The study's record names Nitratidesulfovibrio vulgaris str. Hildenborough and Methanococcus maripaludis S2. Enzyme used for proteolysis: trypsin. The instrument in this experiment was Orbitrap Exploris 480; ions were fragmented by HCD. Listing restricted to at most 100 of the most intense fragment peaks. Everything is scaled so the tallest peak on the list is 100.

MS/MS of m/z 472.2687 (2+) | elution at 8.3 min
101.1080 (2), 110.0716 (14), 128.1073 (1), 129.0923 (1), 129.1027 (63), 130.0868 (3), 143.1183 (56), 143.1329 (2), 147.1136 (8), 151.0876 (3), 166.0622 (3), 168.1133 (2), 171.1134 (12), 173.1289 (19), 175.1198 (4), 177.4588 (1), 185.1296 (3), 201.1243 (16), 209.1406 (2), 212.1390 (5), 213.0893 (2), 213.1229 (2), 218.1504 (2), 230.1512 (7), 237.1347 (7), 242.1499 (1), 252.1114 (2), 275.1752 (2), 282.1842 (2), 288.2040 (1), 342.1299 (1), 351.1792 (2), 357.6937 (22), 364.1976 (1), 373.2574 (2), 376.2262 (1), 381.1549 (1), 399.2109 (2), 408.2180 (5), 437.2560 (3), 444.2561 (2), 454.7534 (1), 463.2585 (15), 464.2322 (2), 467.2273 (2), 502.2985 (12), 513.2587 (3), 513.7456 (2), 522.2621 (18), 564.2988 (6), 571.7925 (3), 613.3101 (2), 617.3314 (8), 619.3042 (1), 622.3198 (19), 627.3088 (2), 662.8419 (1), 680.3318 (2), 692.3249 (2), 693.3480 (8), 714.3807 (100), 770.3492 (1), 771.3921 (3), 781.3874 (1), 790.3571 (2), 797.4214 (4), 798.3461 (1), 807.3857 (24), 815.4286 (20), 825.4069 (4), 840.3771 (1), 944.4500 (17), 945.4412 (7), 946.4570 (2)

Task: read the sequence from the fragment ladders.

The precursor ion at m/z 472.2687 carries charge 2+, so its neutral mass is 942.523 Da.

In the y series, reading runs from the C-terminus and begins at water plus a proton (19.018):
y1 175.1198: +156.1020 = R
y3 373.2574: +198.1376 = possibly V + V
y4 502.2985: +129.0411 = E
y5 617.3314: +115.0329 = D
y6 714.3807: +97.0493 = P
y7 815.4286: +101.0479 = T
What is left from the last y ion to MH+: 128.10 = K

These singly charged ions give only part of the sequence: KTPDE<gap 198.1376>R.

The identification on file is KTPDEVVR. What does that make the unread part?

198.1376: VV, 198.137 by calculation
The whole peptide comes to 942.513 Da, against 942.523 measured.

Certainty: 99%
Ion assignments: 175.1198 -> y1; 373.2574 -> y3; 502.2985 -> y4; 617.3314 -> y5; 714.3807 -> y6; 357.6937 -> y6++; 815.4286 -> y7; 408.2180 -> y7++; 230.1512 -> b2; 797.4214 -> y7-H2O; 399.2109 -> y7-H2O++; 212.1390 -> b2-H2O; 213.1229 -> b2-NH3; 101.1080 -> a1; 463.2585 -> precursor-H2O++; 342.1299 -> internal-PDE
Further peaks fit a co-eluting peptide: AVTVVHNETSTGAK, 3+, precursor 471.92. Ions: 147.1136 -> y1; 171.1134 -> b2; 218.1504 -> y2; 564.2988 -> y6; 693.3480 -> y7; 807.3857 -> y8; 944.4500 -> y9